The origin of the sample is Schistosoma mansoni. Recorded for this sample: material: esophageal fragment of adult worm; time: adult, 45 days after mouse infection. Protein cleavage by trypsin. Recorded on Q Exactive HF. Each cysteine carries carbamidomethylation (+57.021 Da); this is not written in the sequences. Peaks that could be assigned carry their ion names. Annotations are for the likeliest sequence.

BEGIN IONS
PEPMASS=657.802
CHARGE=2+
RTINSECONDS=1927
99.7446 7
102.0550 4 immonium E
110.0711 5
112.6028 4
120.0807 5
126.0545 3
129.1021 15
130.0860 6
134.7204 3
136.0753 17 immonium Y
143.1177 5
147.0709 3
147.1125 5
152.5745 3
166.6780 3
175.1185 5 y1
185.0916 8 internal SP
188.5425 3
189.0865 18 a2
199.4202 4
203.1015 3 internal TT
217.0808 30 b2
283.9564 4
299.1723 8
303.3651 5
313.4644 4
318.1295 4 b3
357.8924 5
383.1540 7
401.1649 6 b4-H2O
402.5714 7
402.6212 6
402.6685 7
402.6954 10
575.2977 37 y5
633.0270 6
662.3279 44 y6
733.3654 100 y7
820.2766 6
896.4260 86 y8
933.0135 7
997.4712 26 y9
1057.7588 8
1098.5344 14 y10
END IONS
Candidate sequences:
- SETTYASPTAMR (confidence 0.99)
Formula: C54H87N15O21S
Order not fixed by the main ion series: S1-E2, P8-M11